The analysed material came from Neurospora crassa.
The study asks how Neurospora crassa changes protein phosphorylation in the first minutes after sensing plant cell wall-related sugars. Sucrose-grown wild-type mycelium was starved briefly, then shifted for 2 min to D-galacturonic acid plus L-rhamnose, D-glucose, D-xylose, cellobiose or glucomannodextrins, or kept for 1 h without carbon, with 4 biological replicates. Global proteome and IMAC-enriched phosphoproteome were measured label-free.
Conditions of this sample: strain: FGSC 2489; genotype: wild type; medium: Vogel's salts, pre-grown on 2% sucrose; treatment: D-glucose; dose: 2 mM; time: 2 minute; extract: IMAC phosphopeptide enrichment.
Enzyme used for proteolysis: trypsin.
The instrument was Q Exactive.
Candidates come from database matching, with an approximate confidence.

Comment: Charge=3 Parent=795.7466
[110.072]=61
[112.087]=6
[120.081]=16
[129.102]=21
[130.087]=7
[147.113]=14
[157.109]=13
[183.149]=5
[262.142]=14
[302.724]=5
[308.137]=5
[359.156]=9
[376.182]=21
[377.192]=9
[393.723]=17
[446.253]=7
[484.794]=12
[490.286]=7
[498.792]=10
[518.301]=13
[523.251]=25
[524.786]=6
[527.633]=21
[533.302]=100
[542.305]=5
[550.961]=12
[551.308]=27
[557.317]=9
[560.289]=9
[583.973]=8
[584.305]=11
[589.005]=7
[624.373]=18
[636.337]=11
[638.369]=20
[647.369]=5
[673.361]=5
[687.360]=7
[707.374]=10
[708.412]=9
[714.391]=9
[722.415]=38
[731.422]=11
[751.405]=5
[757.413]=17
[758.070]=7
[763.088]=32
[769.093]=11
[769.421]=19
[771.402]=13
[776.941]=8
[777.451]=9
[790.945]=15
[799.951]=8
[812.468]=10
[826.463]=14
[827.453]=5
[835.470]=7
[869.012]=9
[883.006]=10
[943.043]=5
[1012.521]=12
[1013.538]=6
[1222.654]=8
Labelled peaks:
147.113 y1
262.142 y2
376.182 y3
523.251 y4
636.337 y5
707.374 y6
1012.521 y9
1222.654 y11
446.253 b4
393.723 b7(2+)
498.792 b9(2+)
687.360 b12(2+)
771.402 b14(2+)
129.102 y1-18
130.087 y1-17
359.156 y3-17
751.405 y14-98(2+)
769.421 b7-17
490.286 b9-17(2+)
533.302 b10-98(2+)
638.369 b12-98(2+)
722.415 b14-98(2+)
790.945 b15-98(2+)
826.463 b16-98(2+)
883.006 b17-98(2+)
763.088 prec-98(3+)
377.192 int PAHA
110.072 immonium H
112.087 immonium R-17
120.081 immonium F
Candidate: RFAAPSRPLS(ph)PLPAHALFNDK
Conf.: 0.99
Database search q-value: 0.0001